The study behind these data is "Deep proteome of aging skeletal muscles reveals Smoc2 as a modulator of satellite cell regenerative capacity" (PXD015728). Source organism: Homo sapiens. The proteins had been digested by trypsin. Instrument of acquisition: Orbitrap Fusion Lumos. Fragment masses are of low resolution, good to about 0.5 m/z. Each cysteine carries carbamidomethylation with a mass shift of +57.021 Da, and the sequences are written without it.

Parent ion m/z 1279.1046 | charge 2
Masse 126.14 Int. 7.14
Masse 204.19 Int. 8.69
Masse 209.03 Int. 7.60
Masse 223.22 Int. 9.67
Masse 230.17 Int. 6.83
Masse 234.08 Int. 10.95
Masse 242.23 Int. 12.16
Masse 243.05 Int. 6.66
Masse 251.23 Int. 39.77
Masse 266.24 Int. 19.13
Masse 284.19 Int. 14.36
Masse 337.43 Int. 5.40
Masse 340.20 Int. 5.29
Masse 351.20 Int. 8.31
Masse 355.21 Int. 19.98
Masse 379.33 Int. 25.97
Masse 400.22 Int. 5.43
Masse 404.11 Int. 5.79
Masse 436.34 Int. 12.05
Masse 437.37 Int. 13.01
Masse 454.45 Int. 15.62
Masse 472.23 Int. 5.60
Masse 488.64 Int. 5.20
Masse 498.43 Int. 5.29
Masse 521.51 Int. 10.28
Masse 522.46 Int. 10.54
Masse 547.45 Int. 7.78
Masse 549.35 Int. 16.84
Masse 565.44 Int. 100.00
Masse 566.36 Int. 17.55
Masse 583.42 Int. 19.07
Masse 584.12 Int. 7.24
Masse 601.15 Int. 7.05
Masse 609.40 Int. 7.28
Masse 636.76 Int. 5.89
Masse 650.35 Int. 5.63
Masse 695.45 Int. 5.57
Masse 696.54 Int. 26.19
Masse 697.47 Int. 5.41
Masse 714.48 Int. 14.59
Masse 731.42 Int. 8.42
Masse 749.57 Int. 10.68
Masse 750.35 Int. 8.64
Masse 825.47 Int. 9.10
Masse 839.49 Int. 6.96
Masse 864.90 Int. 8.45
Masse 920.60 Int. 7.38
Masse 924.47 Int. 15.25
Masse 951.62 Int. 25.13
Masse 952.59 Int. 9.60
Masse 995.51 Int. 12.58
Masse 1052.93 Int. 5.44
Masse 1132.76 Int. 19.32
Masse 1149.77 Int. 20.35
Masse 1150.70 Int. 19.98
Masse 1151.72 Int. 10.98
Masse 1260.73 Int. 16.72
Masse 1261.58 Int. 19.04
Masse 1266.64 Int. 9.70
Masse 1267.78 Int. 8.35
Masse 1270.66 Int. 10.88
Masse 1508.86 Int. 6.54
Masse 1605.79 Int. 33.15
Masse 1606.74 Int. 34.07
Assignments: 223.22 a2 | 251.23 b2 | 340.20 y3 | 351.20 a3 | 379.33 b3 | 436.34 b4 | 549.35 b5 | 731.42 b7-H2O | 749.57 b7 | 920.60 y8 | 951.62 b9 | 952.59 b9 M+1 | 995.51 y18-H2O 2+ | 1149.77 y10 | 1605.79 y14 | 1606.74 y14 M+1
Peptide call: LHQGITVSDPPFDTQPRPDDSFS selected as M+1, firm
Modifications: none
Elemental formula: C112H166N30O39
Theoretical neutral mass: 2555.1928 Da
Cleavages seen: 9 of 22
Residues whose order the peaks leave open: L1-H2, T6-V7, S8-D9, P10-D13, T14-Q15, P16-D20, S21-S23